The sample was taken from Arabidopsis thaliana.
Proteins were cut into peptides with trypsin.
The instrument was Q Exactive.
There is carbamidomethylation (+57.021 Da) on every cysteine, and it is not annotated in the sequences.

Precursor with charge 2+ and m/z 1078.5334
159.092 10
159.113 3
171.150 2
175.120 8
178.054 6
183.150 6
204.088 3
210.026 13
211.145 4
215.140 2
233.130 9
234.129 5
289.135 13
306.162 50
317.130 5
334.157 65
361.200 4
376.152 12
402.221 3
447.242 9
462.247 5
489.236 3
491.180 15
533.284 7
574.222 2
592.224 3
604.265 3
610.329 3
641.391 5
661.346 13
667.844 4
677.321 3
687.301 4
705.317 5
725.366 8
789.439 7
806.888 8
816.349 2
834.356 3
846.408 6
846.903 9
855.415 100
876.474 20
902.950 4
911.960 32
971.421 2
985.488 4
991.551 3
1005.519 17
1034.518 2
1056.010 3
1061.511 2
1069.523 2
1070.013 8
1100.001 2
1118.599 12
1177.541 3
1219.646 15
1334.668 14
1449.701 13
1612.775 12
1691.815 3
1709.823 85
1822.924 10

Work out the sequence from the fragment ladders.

Given a precursor m/z of 1078.5334 and a charge of 2+, the neutral mass equals 2155.052 Da.

Stepping through the y ions from the C-terminus, beginning from water plus a proton (19.018):
y1 175.120: +156.102 = R
y2 361.200: +186.080 = W
y3 462.247: +101.047 = T
y4 533.284: +71.037 = A
y5 661.346: +128.062 = Q
y6 789.439: +128.093 = K
y7 876.474: +87.035 = S
y8 1005.519: +129.045 = E
y9 1118.599: +113.080 = L/I
y10 1219.646: +101.047 = T
y11 1334.668: +115.022 = D
y12 1449.701: +115.033 = D
y13 1612.775: +163.074 = Y
y14 1709.823: +97.048 = P
y15 1822.924: +113.101 = L/I
Spacing between the final y ion and MH+: 333.14 = a gap that may be F + W (this step gives no order)

From the N-terminus, the b series, with one proton (1.007) as its origin:
b2 334.157: +333.150 = a gap that may be F + W (this step gives no order)
b3 447.242: +113.085 = L/I

The steps fix [333.150]LPYDDTLESKQATWR, where a mass stands for residues that they leave open. I and L are not distinguished.

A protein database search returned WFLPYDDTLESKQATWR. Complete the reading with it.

WF accounts for the 333.150 gap (calc. 333.148).
Whole peptide: calculated 2155.037 Da, measured 2155.052.

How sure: high
Marked peaks:
159.09 → immonium W
175.12 → y1
183.15 → int LP-CO
211.15 → int LP
215.14 → int TL
306.16 → a2
334.16 → b2
361.20 → y2
376.15 → int PYD
447.24 → b3
462.25 → y3
489.24 → int LPYD
491.18 → int PYDD
533.28 → y4
592.22 → int PYDDT
610.33 → y10 2+
661.35 → y5
667.84 → y11 2+
705.32 → int PYDDTL
725.37 → y12 2+
789.44 → y6
806.89 → y13 2+
846.41 → y14-H2O 2+
846.90 → y14-NH3 2+
855.42 → y14 2+
876.47 → y7
902.95 → y15-H2O 2+
911.96 → y15 2+
985.49 → y16 2+
1005.52 → y8
1069.52 → prec-H2O 2+
1070.01 → prec-NH3 2+
1118.60 → y9
1219.65 → y10
1334.67 → y11
1449.70 → y12
1612.78 → y13
1691.82 → y14-H2O
1709.82 → y14
1822.92 → y15